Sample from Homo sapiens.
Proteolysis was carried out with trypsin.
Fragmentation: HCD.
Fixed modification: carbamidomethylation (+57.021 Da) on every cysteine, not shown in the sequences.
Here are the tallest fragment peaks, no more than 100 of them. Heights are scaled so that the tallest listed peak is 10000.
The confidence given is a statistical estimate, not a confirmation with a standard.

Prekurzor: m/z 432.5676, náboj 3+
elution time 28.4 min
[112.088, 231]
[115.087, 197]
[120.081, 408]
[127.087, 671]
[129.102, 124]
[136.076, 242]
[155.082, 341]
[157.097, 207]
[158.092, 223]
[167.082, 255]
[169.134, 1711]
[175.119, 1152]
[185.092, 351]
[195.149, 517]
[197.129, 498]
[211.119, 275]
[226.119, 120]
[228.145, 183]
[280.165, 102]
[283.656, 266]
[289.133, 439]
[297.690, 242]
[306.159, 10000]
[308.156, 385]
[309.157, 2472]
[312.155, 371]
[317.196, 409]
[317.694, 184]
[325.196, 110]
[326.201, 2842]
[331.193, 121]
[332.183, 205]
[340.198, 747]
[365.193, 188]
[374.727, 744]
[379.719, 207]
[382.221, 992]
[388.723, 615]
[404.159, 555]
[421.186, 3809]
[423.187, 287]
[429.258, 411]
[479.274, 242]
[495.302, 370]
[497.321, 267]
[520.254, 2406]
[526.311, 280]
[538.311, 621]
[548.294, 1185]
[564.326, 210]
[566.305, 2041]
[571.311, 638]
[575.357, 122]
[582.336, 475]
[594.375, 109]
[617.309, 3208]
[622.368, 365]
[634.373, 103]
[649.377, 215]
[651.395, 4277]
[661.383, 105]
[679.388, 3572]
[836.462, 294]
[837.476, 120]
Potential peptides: {"GPARPSLPVDMR": "99%"}
Calculated mass: 1294.6816 Da; Mass error: -0.5 ppm; Matched intensity: 83%; Bond coverage: 10 of 11; Source protein: Carboxypeptidase A5 (CPA5, Q8WXQ8); Location: 72-83; Organism: Homo sapiens; Measured neutral mass: 1294.681 Da; Order not fixed by the main ion series: G1-P2
Ion assignments:
* 175.119 = y1 +R
* 306.159 = y2 +M
* 421.186 = y3 +D
* 520.254 = y4 +V
* 617.309 = y5 +P
* 309.157 = y5++
* 571.311 = y10++
* 155.082 = b2 +GP
* 226.119 = b3 +A
* 382.221 = b4 +R
* 479.274 = b5 +P
* 566.305 = b6 +S
* 283.656 = b6++
* 679.388 = b7 +L
* 340.198 = b7++
* 388.723 = b8++ +P
* 158.092 = y1-NH3
* 289.133 = y2-NH3
* 404.159 = y3-NH3
* 365.193 = b4-NH3
* 548.294 = b6-H2O
* 661.383 = b7-H2O
* 331.193 = b7-H2O++
* 379.719 = b8-H2O++
* 429.258 = b9-H2O++
* 127.087 = a2
* 538.311 = a6
* 651.395 = a7
* 157.097 = int(PS-CO)
* 167.082 = int(PS-H2O)
* 169.134 = int(PV-CO)
* 185.092 = int(PS)
* 197.129 = int(PV)
* 228.145 = int(AR)
* 312.155 = int(PVD)
* 325.196 = int(PAR)
* 622.368 = int(PARPSL)
* 112.088 = imm R-NH3